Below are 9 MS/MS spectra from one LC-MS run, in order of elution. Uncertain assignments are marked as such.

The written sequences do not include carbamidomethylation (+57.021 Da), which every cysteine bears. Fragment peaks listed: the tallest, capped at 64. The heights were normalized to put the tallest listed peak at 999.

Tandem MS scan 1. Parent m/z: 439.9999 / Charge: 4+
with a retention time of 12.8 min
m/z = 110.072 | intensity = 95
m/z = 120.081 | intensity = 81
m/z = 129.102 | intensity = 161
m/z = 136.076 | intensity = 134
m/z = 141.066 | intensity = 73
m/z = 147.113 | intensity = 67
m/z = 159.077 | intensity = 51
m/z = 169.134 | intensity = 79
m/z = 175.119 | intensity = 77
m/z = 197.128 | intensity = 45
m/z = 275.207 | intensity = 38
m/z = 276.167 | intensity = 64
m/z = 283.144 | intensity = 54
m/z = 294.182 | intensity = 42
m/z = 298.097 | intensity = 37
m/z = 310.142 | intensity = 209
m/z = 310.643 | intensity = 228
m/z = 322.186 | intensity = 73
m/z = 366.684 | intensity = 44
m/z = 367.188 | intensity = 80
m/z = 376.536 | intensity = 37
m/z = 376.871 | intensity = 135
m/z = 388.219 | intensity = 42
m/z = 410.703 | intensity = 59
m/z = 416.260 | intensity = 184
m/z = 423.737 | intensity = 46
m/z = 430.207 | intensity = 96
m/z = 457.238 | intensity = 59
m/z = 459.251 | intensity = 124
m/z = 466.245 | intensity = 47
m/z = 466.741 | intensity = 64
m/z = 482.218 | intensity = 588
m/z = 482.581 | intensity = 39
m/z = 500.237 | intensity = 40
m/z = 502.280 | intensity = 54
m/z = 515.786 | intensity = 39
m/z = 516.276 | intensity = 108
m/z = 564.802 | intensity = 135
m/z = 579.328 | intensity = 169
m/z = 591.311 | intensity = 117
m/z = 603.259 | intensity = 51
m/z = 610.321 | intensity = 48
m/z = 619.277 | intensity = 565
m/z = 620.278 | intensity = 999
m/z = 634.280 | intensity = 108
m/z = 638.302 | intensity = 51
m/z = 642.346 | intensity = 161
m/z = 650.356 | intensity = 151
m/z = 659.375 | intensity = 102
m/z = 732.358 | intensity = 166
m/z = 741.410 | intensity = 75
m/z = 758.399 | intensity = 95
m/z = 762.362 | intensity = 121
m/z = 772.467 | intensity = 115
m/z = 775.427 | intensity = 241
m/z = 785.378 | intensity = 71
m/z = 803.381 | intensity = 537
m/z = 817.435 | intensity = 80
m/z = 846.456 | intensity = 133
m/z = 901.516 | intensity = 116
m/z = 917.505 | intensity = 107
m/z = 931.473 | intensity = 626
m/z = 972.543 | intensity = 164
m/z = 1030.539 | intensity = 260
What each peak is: [(147.11, "y1 +K"), (275.21, "y2 +K"), (367.19, "y6++"), (846.46, "y7 +L"), (423.74, "y7++"), (917.51, "y8 +A"), (459.25, "y8++"), (741.41, "b14++"), (129.10, "y1-H2O"), (516.28, "y4-NH3")]
Proposed sequence: LVEVAAQKALEAEEKK with an M+1 precursor [less likely, 30%]
Observed mass: 1755.970 Da (M+1 peak)

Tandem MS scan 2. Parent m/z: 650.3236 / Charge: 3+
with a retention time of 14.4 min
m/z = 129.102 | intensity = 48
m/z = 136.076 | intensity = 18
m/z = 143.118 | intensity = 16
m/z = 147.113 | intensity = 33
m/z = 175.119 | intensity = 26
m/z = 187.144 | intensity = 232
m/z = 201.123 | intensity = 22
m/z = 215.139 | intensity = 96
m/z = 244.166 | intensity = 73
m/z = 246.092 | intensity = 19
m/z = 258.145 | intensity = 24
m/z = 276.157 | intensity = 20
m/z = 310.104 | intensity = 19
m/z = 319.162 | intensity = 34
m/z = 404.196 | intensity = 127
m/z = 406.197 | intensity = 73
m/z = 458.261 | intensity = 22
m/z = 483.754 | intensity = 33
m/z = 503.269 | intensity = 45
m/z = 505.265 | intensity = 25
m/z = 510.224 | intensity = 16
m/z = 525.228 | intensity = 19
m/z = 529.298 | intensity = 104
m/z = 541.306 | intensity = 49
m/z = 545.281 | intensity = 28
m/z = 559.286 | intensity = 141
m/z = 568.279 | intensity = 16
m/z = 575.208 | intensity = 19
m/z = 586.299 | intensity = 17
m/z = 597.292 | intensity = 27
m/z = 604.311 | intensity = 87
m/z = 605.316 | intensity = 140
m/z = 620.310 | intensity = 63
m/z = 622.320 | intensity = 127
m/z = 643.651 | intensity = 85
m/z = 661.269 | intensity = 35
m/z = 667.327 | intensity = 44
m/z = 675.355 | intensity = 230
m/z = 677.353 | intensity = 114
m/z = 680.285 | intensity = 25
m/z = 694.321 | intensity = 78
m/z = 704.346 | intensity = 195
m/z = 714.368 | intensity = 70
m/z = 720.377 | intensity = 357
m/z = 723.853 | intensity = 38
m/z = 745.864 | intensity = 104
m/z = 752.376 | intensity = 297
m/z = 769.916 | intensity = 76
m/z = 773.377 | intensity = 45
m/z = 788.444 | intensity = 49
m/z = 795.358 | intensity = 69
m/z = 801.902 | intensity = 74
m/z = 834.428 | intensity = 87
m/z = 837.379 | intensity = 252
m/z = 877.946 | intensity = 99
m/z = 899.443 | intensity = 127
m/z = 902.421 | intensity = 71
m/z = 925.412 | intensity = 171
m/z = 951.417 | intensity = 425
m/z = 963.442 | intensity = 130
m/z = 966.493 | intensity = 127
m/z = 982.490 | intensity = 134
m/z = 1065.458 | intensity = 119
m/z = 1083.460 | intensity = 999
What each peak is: [(147.11, "y1 +K"), (276.16, "y2 +E"), (694.32, "y6"), (795.36, "y7 +T"), (963.44, "y9 +PA"), (667.33, "y12++ +VRD"), (723.85, "y13++ +L"), (752.38, "y14++ +G"), (801.90, "y15++ +V"), (129.10, "y1-H2O"), (258.15, "y2-H2O"), (458.26, "y4-CH4SO"), (899.44, "y9-CH4SO"), (720.38, "y14-CH4SO++"), (769.92, "y15-CH4SO++"), (597.29, "b6-NH3"), (966.49, "b9-H2O"), (483.75, "b9-H2O++"), (704.35, "b14-H2O++"), (643.65, "parent-H2O+++")]
Proposed sequence: QSEVGLVRDPATGDM[Oxidation]VEK with an M+2 precursor [almost certain, 98%]
Modifications: oxidation on M15 | Molecular formula: C80H135N23O31S | Matched intensity: 29% | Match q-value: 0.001 | Source protein: V-type proton ATPase subunit a (PPAR00522_LOCUS17434, A0A7S0VAI9) | Observed mass: 1947.949 Da (M+2 peak)

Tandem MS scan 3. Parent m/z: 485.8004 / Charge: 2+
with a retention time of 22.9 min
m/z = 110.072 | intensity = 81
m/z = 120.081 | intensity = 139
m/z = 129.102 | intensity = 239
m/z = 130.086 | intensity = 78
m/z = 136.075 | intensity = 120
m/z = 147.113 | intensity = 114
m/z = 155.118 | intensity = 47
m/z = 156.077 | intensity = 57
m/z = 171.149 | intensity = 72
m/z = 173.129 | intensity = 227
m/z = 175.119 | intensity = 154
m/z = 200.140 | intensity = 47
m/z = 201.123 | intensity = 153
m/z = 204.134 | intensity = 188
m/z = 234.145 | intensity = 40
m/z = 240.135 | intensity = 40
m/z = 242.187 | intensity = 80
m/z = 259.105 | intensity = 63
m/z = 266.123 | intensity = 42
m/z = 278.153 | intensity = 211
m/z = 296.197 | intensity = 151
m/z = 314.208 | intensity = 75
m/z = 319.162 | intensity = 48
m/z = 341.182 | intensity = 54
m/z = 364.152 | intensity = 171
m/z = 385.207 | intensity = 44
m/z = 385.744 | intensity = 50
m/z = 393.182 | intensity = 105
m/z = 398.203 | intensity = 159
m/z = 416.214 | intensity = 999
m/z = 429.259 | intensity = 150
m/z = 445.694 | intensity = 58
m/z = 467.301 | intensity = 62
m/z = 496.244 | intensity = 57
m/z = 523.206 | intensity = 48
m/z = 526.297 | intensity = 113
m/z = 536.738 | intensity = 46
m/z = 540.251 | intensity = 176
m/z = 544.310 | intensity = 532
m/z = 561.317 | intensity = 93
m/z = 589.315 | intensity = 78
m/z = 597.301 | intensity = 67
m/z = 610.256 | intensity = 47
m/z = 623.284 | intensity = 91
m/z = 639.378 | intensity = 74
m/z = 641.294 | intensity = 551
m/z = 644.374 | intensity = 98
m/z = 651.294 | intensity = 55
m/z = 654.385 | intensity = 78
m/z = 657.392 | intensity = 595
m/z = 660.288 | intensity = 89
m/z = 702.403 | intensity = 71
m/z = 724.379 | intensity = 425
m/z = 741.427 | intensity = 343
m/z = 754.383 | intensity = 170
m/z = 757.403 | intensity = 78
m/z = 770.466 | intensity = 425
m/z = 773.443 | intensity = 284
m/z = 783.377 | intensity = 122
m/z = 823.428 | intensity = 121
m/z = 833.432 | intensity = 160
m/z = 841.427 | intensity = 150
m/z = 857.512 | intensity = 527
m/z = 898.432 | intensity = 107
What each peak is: [(147.11, "y1 +K"), (204.13, "y2 +G"), (319.16, "y3 +D"), (416.21, "y4 +P"), (544.31, "y5 +K"), (657.39, "y6 +L"), (385.74, "y7++ +L"), (857.51, "y8 +S"), (429.26, "y8++"), (201.12, "b2 +LS"), (314.21, "b3 +L"), (129.10, "y1-H2O"), (130.09, "y1-NH3"), (398.20, "y4-H2O"), (526.30, "y5-H2O"), (639.38, "y6-H2O"), (296.20, "b3-H2O"), (173.13, "a2"), (242.19, "int(LK)"), (341.18, "int(KPD)")]
Proposed sequence: LSLLKPDGK [almost certain, 99%]
Modifications: none | Molecular formula: C44H79N11O13 | Error: +0.4 ppm | Matched intensity: 45% | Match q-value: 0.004 | Source protein: Enoyl reductase (ER) domain-containing protein (PPAR00522_LOCUS15430, A0A7S0VAU5) | Observed mass: 969.586 Da

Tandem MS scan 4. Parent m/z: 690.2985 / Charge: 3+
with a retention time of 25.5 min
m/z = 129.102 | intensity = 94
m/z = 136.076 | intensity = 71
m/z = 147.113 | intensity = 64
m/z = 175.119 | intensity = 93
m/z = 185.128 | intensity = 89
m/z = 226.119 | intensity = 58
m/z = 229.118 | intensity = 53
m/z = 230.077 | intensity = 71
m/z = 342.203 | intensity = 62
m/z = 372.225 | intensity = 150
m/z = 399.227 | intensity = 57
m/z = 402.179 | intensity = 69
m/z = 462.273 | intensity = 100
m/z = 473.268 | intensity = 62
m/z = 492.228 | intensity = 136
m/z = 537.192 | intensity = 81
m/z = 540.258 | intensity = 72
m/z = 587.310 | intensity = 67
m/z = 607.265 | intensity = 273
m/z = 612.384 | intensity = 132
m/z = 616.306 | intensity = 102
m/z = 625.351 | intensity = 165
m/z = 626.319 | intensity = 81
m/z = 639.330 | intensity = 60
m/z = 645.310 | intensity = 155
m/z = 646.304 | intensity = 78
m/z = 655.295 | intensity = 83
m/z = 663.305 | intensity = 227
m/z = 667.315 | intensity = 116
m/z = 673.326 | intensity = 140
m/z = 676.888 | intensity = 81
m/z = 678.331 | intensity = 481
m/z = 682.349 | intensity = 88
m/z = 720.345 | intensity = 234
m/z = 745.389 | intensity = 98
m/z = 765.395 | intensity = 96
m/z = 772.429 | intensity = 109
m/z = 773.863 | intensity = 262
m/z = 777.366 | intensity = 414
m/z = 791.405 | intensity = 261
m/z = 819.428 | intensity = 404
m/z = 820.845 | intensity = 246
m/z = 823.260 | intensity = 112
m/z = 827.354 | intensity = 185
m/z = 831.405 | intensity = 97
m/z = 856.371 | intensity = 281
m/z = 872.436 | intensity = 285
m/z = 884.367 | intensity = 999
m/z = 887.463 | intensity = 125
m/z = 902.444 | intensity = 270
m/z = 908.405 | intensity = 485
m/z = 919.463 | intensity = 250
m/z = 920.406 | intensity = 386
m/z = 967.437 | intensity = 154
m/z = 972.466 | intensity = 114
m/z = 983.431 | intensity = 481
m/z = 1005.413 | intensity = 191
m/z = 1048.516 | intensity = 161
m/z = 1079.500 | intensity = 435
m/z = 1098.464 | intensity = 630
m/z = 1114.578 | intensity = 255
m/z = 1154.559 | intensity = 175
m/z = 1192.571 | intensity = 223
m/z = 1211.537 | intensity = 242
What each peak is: [(175.12, "y1 +R"), (607.27, "y5"), (720.35, "y6 +L"), (777.37, "y7 +G"), (908.41, "y8 +M"), (856.37, "y16++"), (920.41, "y18++ +GA"), (230.08, "b2 +ND")]
Proposed sequence: NDGAAAEDGPIQMGLGTNCR with a sodium ion in place of a proton (+21.982 Da); the site is not settled [about even, 40%]
Observed mass: 2067.874 Da

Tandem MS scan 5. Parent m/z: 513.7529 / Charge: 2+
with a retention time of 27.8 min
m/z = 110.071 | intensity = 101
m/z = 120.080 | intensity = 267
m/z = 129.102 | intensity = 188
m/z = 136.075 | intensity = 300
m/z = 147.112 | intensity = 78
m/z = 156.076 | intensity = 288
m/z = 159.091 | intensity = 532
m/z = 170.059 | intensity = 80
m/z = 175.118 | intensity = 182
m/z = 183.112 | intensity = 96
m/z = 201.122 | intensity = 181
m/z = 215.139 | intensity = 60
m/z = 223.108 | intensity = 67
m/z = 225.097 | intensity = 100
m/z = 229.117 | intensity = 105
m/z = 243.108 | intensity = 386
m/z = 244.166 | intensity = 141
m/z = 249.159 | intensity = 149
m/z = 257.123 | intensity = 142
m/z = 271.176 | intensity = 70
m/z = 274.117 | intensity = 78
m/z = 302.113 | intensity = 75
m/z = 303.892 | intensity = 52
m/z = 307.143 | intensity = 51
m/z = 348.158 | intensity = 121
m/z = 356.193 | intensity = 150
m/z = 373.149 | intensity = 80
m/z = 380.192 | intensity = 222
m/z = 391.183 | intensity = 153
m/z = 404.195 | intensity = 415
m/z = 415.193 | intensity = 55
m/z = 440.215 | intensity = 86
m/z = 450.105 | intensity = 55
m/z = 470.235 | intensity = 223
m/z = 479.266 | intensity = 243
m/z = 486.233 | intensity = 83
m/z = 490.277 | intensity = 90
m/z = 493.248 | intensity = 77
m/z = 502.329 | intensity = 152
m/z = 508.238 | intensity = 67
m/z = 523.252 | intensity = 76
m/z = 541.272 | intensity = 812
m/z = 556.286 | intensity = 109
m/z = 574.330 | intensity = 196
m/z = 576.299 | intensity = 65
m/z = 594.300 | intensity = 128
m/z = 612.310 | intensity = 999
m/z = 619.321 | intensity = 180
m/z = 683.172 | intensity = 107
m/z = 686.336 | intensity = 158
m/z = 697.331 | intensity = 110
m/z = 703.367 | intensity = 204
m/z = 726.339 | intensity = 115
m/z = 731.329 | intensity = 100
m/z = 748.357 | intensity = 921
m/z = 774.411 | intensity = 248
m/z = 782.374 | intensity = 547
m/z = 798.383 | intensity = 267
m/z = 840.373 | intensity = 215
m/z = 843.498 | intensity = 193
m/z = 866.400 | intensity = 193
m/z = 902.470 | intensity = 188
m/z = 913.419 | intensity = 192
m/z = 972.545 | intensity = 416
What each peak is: [(156.08, "y1 +H"), (243.11, "y2 +S"), (356.19, "y3 +L"), (470.24, "y4 +N"), (541.27, "y5 +A"), (612.31, "y6 +A"), (798.38, "y7 +W"), (913.42, "y8 +D"), (229.12, "b2 +LD"), (415.19, "b3 +W"), (486.23, "b4 +A"), (225.10, "y2-H2O"), (594.30, "y6-H2O"), (391.18, "y7-NH3++"), (201.12, "a2"), (257.12, "int(AAN)"), (373.15, "int(DWA)"), (110.07, "Imm-H"), (159.09, "Imm-W")]
Proposed sequence: LDWAANLSH [almost certain, 99%]
Modifications: none | Molecular formula: C46H67N13O14 | Error: -1.7 ppm | Matched intensity: 39% | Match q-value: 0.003 | Source protein: Citrate synthase (PPAR00522_LOCUS15355, A0A6U0X887) | Observed mass: 1025.491 Da

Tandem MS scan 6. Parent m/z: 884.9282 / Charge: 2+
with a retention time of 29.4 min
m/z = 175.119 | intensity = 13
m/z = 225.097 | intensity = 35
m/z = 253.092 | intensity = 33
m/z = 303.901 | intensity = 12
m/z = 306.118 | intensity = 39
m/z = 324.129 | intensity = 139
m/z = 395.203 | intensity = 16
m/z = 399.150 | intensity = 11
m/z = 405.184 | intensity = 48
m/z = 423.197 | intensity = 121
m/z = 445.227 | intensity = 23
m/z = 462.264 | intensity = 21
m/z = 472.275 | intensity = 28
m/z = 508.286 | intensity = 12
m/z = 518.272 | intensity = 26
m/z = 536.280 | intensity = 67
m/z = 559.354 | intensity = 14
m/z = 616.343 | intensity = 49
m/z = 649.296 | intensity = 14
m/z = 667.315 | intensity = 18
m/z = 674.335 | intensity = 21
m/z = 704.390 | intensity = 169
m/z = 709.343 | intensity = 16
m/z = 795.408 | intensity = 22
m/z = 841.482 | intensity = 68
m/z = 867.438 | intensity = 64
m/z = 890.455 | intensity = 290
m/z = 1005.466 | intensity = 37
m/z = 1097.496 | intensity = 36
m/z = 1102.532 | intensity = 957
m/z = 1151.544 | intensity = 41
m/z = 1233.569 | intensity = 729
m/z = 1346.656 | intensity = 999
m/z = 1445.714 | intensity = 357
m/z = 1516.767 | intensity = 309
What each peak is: [(175.12, "y1 +R"), (462.26, "y4 +STV"), (704.39, "y6 +IE"), (890.46, "y8 +AD"), (1102.53, "y10 +PD"), (1233.57, "y11 +M"), (1346.66, "y12 +I"), (1445.71, "y13 +V"), (1516.77, "y14 +A"), (253.09, "b2 +N[Deamidated]H"), (324.13, "b3 +A"), (423.20, "b4 +V"), (536.28, "b5 +I"), (667.32, "b6 +M"), (306.12, "b3-H2O"), (405.18, "b4-H2O"), (518.27, "b5-H2O"), (225.10, "a2"), (395.20, "a4"), (508.29, "a5"), (399.15, "int(PDAD)")]
Proposed sequence: N[Deamidated]HAVIMPDADIESTVR [almost certain, 98%]
Modifications: deamidation on N1 | Molecular formula: C74H121N21O27S | Error: -2.4 ppm | Matched intensity: 91% | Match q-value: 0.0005 | Source protein: methylmalonate-semialdehyde dehydrogenase (CoA acylating) (PPAR00522_LOCUS416, A0A7S0UIT6) | Observed mass: 1767.842 Da

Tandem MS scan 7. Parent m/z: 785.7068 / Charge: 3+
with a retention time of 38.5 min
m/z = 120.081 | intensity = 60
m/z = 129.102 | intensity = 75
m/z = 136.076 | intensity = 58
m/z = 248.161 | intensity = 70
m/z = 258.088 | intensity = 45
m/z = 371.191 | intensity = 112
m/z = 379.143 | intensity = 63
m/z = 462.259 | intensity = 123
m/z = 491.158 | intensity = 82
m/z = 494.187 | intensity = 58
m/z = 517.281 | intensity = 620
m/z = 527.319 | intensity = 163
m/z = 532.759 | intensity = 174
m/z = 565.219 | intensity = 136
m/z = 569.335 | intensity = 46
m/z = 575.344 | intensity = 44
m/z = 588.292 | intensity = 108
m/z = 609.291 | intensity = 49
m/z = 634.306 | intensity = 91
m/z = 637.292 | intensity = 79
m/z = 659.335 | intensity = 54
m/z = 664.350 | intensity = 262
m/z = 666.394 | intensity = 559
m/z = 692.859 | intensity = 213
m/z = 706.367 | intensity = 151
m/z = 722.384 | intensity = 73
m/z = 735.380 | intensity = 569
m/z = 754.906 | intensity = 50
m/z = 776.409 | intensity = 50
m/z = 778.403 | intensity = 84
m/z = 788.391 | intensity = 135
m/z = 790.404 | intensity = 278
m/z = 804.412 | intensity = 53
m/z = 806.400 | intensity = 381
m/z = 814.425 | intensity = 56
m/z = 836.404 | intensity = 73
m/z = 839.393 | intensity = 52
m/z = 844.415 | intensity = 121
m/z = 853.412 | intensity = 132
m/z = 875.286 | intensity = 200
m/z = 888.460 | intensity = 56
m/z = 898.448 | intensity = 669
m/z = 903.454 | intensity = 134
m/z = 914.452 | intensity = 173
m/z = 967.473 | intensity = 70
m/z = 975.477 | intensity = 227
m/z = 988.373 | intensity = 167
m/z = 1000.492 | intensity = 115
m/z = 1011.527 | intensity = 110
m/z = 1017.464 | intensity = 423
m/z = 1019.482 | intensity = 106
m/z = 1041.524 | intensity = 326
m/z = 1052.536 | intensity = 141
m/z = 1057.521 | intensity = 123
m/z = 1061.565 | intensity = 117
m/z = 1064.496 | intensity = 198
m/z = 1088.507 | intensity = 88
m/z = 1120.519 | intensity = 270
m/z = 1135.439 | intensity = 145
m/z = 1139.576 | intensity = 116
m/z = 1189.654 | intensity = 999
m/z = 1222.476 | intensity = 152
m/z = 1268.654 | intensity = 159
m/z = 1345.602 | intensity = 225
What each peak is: [(248.16, "y2 +TK"), (462.26, "y4 +DV"), (575.34, "y5 +I"), (722.38, "y6 +M[Oxidation]"), (853.41, "y7 +M"), (967.47, "y8 +N"), (1064.50, "y9 +P"), (532.76, "y9++"), (588.29, "b4"), (806.40, "b6 +FA"), (903.45, "b7 +P"), (129.10, "y1-H2O"), (836.40, "y7-NH3"), (609.29, "y11-H2O++"), (788.39, "b6-H2O"), (637.29, "b11-NH3++"), (778.40, "a6"), (120.08, "Imm-F")]
Proposed sequence: KIWCFAPDTNGPNMM[Oxidation]IDVTK with an M+1 precursor [about even, 50%]; or KIWCFAPDTNGPNM[Oxidation]MIDVTK with an M+1 precursor [about even, 40%]; or KIWCFAPDTN[Deamidated]GPNM[Oxidation]MIDVTK [less likely, 10%]
Source protein: Elongation factor Tu, chloroplastic (PPAR00522_LOCUS3207, A0A6U0UDS7) | Observed mass: 2354.099 Da (M+1 peak)

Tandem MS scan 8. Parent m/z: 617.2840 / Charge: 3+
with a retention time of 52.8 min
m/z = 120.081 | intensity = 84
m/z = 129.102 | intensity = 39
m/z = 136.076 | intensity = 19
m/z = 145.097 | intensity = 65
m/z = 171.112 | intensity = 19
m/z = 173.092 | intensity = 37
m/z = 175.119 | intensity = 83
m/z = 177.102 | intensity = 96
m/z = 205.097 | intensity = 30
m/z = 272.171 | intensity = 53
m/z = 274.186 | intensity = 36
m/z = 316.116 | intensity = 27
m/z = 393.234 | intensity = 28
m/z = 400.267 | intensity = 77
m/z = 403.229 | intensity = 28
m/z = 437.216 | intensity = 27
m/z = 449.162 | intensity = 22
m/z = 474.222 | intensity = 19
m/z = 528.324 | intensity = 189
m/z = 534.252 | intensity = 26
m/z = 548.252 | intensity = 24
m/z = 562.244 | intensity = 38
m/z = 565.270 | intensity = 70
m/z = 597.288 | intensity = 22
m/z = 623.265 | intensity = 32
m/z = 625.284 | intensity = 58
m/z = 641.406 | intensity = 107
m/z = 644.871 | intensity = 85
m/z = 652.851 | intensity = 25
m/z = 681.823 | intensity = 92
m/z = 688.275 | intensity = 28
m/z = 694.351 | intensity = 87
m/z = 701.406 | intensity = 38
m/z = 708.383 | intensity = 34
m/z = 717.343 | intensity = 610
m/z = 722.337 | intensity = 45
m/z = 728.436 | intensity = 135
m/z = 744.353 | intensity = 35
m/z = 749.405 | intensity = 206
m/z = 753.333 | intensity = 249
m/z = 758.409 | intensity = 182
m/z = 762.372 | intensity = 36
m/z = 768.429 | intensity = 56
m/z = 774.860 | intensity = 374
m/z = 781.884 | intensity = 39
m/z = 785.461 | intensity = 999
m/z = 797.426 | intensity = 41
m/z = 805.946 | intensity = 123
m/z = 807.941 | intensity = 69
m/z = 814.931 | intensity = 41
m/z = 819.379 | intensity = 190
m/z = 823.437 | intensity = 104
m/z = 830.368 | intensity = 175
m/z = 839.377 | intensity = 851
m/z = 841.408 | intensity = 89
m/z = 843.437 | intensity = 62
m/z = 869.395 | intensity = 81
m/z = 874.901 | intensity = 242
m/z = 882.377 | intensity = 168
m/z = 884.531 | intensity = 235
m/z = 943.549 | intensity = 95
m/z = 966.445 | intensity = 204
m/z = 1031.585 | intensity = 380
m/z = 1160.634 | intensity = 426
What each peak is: no ion series assigned
Proposed sequence: no reliable match
Observed mass: 1848.830 Da

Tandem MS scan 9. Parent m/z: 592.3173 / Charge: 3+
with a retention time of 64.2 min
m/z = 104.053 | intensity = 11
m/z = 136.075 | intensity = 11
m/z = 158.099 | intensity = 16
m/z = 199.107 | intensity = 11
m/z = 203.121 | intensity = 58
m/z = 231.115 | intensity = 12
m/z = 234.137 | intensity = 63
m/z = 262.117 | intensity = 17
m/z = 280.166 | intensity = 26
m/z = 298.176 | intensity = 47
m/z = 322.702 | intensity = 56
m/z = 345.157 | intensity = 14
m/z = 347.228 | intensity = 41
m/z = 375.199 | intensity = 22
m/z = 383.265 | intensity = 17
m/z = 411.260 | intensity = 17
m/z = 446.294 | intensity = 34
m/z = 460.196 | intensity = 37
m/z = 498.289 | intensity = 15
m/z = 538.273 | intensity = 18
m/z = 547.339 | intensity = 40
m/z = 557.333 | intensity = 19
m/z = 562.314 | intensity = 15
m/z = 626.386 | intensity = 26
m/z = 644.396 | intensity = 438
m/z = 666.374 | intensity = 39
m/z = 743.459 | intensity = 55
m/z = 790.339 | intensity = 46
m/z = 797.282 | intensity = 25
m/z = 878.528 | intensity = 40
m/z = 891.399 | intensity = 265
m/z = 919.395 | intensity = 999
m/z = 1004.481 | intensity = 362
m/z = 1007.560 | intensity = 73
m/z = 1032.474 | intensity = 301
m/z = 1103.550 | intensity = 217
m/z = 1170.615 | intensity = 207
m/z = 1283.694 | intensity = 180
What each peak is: [(347.23, "y3 +LSK"), (446.29, "y4 +V"), (547.34, "y5 +T"), (644.40, "y6 +P"), (322.70, "y6++"), (743.46, "y7 +V"), (1007.56, "y9 +E[Cation:Na]I"), (1170.62, "y10 +Y"), (1283.69, "y11 +L"), (231.12, "b2 +MV"), (345.16, "b3 +N"), (919.40, "b7"), (1032.47, "b8 +I"), (626.39, "y6-H2O"), (203.12, "a2"), (891.40, "a7"), (1004.48, "a8"), (199.11, "int(PT)"), (262.12, "int(NF)"), (280.17, "int(VPT-H2O)"), (298.18, "int(VPT)"), (375.20, "int(NFL)"), (411.26, "int(IVPT)"), (498.29, "int(PTVLS)"), (104.05, "Imm-M"), (136.08, "Imm-Y")]
Proposed sequence: MVNFLYEIVPTVLSK and a sodium ion in place of a proton (+21.982 Da), position not fixed by the fragments [highly likely, 90%]
Source protein: Citrate synthase (PPAR00522_LOCUS15355, A0A6U0X887) | Observed mass: 1773.930 Da

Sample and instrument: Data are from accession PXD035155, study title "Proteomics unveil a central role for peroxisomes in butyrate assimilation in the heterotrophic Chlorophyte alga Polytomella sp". The sample is from Polytomella sp. SAG 198.80. The sample: strain: SAG 198.80; material: cells; medium: HBP medium with butyrate (1 gC/L); time: exponential growth phase. Digestion enzyme: trypsin. MS/MS acquired on Q Exactive HF.